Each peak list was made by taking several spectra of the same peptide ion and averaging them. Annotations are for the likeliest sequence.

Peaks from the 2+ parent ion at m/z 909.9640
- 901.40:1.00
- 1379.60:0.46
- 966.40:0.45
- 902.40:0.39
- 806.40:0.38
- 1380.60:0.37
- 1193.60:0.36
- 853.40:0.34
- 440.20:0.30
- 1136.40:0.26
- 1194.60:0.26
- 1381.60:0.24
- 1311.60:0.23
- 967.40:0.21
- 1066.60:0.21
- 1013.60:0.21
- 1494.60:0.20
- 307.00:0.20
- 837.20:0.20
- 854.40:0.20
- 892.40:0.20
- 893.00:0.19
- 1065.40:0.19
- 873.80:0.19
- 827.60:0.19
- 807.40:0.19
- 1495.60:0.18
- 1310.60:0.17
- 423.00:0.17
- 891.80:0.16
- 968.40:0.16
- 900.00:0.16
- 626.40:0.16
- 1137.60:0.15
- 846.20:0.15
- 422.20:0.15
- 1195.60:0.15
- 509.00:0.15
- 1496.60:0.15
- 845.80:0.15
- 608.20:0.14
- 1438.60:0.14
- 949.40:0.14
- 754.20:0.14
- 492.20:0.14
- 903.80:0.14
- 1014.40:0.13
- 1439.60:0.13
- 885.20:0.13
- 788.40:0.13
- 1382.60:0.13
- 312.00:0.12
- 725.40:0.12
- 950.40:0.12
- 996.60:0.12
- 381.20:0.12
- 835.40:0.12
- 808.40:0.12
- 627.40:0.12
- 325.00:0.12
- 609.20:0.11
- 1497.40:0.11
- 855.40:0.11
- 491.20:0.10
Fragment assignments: 381.20 y3 +SFK, 806.40 y7, 966.40 y8 +C(cam), 1065.40 y9 +V, 1136.40 y10 +A, 1193.60 y11 +G, 1379.60 y12 +W, 1494.60 y13 +D, 440.20 b4, 626.40 b5 +W, 754.20 b7 +GA, 853.40 b8 +V, 1310.60 b12, 1438.60 b13 +Q, 491.20 y4-H2O, 492.20 y4-NH3, 949.40 y8-NH3, 422.20 b4-H2O, 835.40 b8-H2O, 608.20 y5 or b5-H2O, 788.40 y7-H2O or y14-H2O++, 807.40 y7 13C, 854.40 b8 13C, 967.40 y8 13C, 1137.60 y10 13C, 1194.60 y11 13C, 1380.60 y12 13C, 1439.60 b13 13C, 1495.60 y13 13C
First choice: KPVDWGAVC(cam)PTVQSFK
Confidence: 0.99
Could also be: none
Monoisotopic mass: 1817.9134 Da | Explained intensity: 49% | Order taken from the database: K1-V3, P10-V12, S14-K16

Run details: The material is from Danio rerio. The experiment used CID for fragmentation. Fragment masses are of low resolution, good to about 0.5 m/z.